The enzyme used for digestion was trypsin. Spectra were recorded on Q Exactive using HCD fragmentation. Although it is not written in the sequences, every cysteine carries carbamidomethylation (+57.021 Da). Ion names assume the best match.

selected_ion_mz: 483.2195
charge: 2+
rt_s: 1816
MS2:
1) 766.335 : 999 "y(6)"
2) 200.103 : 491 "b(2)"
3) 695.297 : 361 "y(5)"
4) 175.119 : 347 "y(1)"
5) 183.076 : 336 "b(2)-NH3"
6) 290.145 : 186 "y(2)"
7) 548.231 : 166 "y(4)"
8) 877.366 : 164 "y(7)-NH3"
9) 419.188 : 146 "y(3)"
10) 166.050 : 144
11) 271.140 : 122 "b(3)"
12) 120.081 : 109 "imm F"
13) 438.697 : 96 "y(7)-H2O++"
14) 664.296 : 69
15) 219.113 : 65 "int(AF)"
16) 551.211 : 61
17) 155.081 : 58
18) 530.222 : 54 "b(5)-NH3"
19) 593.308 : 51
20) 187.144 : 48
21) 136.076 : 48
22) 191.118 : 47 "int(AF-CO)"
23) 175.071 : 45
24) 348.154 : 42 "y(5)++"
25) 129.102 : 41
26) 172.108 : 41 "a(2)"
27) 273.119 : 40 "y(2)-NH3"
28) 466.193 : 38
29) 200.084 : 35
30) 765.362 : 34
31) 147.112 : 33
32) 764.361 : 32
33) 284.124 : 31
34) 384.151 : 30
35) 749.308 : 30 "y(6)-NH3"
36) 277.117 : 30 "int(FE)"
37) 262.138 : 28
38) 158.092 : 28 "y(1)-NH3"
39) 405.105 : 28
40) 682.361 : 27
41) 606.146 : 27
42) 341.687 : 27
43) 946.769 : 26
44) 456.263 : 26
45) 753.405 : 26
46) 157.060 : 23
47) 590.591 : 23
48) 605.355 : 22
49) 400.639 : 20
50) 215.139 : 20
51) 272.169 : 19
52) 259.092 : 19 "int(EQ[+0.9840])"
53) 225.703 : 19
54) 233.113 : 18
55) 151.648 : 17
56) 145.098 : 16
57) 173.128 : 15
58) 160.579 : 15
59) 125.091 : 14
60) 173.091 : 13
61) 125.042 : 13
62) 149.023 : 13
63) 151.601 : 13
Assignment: AQAFEQ[+0.9840]DR (confidence 99%)
Modifications: deamidation on Q6
Formula: C40H60N12O16
Precursor error: -0.6 ppm
Cleavages seen: 6 of 7
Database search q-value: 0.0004
Precursor neutral mass: 964.424 Da
Order not shown by the fragments: A1-Q2